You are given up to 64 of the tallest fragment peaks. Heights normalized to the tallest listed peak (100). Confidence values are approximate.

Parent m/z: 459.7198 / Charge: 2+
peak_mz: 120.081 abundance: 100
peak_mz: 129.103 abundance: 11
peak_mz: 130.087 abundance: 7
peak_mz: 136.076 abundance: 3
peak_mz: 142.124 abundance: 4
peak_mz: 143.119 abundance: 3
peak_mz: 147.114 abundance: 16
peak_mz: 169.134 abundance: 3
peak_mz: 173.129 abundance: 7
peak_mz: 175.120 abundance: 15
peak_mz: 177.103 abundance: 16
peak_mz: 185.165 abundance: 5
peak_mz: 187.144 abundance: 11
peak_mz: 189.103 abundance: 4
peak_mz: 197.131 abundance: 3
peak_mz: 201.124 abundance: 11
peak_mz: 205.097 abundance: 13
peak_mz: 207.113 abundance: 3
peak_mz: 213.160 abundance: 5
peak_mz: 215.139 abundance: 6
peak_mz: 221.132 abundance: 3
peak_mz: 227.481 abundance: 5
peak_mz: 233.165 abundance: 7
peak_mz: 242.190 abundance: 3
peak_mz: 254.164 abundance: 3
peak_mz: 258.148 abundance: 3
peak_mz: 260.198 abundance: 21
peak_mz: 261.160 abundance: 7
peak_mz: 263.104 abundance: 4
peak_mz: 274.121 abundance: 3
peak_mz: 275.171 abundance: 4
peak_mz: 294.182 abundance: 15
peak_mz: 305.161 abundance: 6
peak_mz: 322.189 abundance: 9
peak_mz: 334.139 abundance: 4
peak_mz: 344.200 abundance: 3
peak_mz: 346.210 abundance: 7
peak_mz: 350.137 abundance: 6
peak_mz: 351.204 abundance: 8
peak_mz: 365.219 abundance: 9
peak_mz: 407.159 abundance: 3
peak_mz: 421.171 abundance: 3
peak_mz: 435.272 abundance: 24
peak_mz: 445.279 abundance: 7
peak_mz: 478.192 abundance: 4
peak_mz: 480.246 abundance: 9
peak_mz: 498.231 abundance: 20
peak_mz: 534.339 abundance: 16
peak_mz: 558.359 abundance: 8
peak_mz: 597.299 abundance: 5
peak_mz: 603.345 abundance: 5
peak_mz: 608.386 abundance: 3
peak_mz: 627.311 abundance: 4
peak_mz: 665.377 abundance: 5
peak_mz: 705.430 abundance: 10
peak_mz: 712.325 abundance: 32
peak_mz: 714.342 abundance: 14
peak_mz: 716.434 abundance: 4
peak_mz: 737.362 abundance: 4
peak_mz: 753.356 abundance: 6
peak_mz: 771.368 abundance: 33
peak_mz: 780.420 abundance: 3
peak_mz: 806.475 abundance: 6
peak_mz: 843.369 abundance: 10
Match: FGSFDAFK (0.99)
Precursor mass error: -3.6 ppm
Measured neutral mass: 917.425 Da
Residues the ladder does not order: none
Assigned peaks:
mz,ion
120.081,imm F
771.368,y7
177.103,a2
147.114,y1
294.182,y2
714.342,y6
205.097,b2
129.103,y1-18
365.219,y3
480.246,y4
130.087,y1-17
753.356,y7-18
350.137,internal SFD
627.311,y5
263.104,internal FD
334.139,internal FDA
421.171,internal SFDA
407.159,internal GSFD
274.121,b3-18

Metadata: Digest: trypsin. Tandem mass spectra were obtained on Q Exactive HF by means of HCD fragmentation.